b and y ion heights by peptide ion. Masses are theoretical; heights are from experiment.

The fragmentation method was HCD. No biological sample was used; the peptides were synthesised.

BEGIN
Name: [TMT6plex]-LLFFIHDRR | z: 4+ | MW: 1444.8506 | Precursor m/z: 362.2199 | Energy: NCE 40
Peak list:
(166.114, 8) = y2²⁺, (175.119, 47) = y1
(223.627, 2) = y3²⁺, (292.157, 14) = y4²⁺
(331.220, 9) = y2, (343.254, 100) = b1
(348.699, 9) = y5²⁺, (422.233, 5) = y6²⁺
(456.338, 38) = b2, (583.306, 1) = y4
(603.407, 5) = b3
END

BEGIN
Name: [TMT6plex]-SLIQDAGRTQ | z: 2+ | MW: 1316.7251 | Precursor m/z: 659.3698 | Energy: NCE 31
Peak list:
(147.076, 8) = y1, (248.124, 10) = y2
(317.202, 16) = b1, (404.225, 2) = y3
(430.286, 23) = b2, (461.247, 3) = y4
(532.284, 100) = y5, (535.811, 27) = b8²⁺
(543.370, 23) = b3, (586.335, 13) = b9²⁺
(647.311, 10) = y6, (671.429, 15) = b4
(775.369, 16) = y7, (786.456, 95) = b5
(857.493, 11) = b6, (888.453, 17) = y8
(914.514, 7) = b7, (1001.537, 13) = y9
END

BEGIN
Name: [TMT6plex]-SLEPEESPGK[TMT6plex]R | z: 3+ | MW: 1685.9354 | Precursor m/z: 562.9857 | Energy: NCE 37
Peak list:
(175.119, 28) = y1, (317.202, 15) = b1
(343.729, 20) = y4²⁺, (387.245, 84) = y5²⁺
(430.286, 20) = b2, (451.766, 45) = y6²⁺
(559.329, 100) = b3, (564.814, 69) = y8²⁺
(589.398, 1) = y3, (629.335, 9) = y9²⁺
(656.382, 5) = b4, (685.878, 9) = y10²⁺
(686.451, 5) = y4, (756.919, 20) = b10²⁺
(773.483, 5) = y5, (785.424, 36) = b5
(902.526, 3) = y6, (914.467, 27) = b6
(1001.499, 9) = b7, (1031.568, 2) = y7
(1128.621, 17) = y8, (1257.664, 3) = y9
END

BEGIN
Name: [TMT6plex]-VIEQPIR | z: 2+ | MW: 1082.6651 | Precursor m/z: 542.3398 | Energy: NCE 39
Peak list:
(175.119, 97) = y1, (288.203, 2) = y2
(329.239, 55) = b1, (385.256, 22) = y3
(442.323, 39) = b2, (513.314, 50) = y4
(571.365, 83) = b3, (642.357, 14) = y5
(699.424, 100) = b4, (755.441, 40) = y6
(796.477, 8) = b5, (909.561, 18) = b6
END

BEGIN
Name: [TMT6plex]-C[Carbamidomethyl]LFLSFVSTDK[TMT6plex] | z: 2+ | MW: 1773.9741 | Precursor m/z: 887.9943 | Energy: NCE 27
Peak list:
(376.276, 100) = y1, (390.201, 35) = b1
(491.303, 10) = y2, (503.285, 30) = b2
(592.350, 10) = y3, (650.353, 33) = b3
(679.382, 31) = y4, (763.437, 32) = b4
(778.451, 17) = y5, (850.469, 18) = b5
(925.519, 14) = y6, (997.538, 8) = b6
(1012.551, 23) = y7, (1096.606, 13) = b7
(1125.635, 11) = y8, (1183.638, 3) = b8
(1272.704, 10) = y9, (1385.788, 6) = y10
(1399.713, 14) = b10
END

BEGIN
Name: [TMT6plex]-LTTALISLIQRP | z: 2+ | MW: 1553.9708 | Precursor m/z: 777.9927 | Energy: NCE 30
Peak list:
(116.071, 2) = y1, (272.172, 5) = y2
(343.254, 48) = b1, (400.230, 5) = y3
(444.302, 19) = b2, (513.314, 7) = y4
(545.350, 12) = b3, (616.387, 20) = b4
(626.398, 4) = y5, (713.430, 17) = y6
(720.461, 85) = b11²⁺, (729.471, 100) = b5
(826.515, 14) = y7, (842.555, 22) = b6
(929.587, 14) = b7, (939.599, 13) = y8
(1010.636, 10) = y9, (1042.671, 6) = b8
(1111.683, 15) = y10, (1155.755, 7) = b9
(1212.731, 35) = y11, (1283.814, 3) = b10
END

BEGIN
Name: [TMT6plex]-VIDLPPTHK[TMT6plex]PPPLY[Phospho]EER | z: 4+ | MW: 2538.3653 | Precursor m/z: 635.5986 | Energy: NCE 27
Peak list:
(175.119, 4) = y1, (304.162, 6) = y2
(329.239, 2) = b1, (443.689, 2) = y6²⁺
(487.306, 55) = b9³⁺, (492.215, 5) = y7²⁺
(519.657, 5) = b10³⁺, (525.602, 6) = y10³⁺
(540.742, 57) = y8²⁺, (551.827, 7) = b8²⁺
(557.350, 66) = b3, (591.636, 3) = y12³⁺
(623.987, 52) = y13³⁺, (661.682, 100) = y14³⁺
(670.434, 44) = b4, (719.371, 14) = y9²⁺
(730.456, 50) = b9²⁺, (746.078, 10) = b15³⁺
(787.900, 10) = y10²⁺, (789.092, 7) = b16³⁺
(838.424, 6) = y11²⁺, (886.950, 31) = y12²⁺
(935.477, 4) = y13²⁺, (965.587, 3) = b7
(983.423, 4) = y7, (1080.476, 28) = y8
END

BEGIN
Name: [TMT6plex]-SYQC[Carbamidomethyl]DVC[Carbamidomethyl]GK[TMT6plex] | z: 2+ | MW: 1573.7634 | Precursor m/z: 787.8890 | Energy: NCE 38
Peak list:
(317.202, 43) = b1, (376.276, 38) = y1
(433.297, 34) = y2, (480.266, 34) = b2
(593.328, 62) = y3, (608.324, 23) = b3
(692.396, 53) = y4, (768.355, 12) = b4
(807.423, 15) = y5, (883.382, 100) = b5
(967.454, 23) = y6, (982.450, 18) = b6
(1095.512, 18) = y7
END

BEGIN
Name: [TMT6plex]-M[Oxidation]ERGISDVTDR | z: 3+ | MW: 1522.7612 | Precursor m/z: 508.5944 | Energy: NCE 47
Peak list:
(175.119, 100) = y1, (290.146, 5) = y2
(377.206, 2) = b1, (391.194, 14) = y3
(490.262, 51) = y4, (509.767, 10) = y9²⁺
(517.761, 7) = b7²⁺, (574.289, 11) = y10²⁺
(605.289, 15) = y5, (692.321, 29) = y6
(805.405, 4) = y7, (862.427, 15) = y8
END

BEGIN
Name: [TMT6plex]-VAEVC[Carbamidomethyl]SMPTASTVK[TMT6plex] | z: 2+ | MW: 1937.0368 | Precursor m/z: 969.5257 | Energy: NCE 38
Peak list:
(329.239, 60) = b1, (376.276, 80) = y1
(400.276, 40) = b2, (475.344, 32) = y2
(529.318, 100) = b3, (576.392, 19) = y3
(628.387, 32) = b4, (663.424, 23) = y4
(734.461, 9) = y5, (788.417, 26) = b5
(875.449, 41) = b6, (932.561, 60) = y7
(1006.490, 19) = b7, (1063.602, 6) = y8
END

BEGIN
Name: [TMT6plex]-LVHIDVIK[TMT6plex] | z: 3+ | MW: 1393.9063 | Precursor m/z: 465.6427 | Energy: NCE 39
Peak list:
(290.194, 47) = b3²⁺, (343.254, 30) = b1
(346.736, 4) = b4²⁺, (376.276, 54) = y1
(404.250, 81) = b5²⁺, (442.323, 100) = b2
(453.784, 3) = b6²⁺, (477.303, 1) = y6²⁺
(489.360, 42) = y2, (579.382, 42) = b3
(588.428, 21) = y3, (703.455, 28) = y4
(807.493, 3) = b5, (816.539, 3) = y5
END

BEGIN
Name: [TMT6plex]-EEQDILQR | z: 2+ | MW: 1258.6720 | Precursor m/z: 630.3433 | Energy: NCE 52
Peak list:
(175.119, 72) = y1, (303.178, 11) = y2
(359.213, 35) = b1, (416.262, 8) = y3
(488.255, 38) = b2, (529.346, 24) = y4
(616.314, 20) = b3, (644.373, 2) = y5
(731.341, 100) = b4, (844.425, 3) = b5
(901.474, 2) = y7
END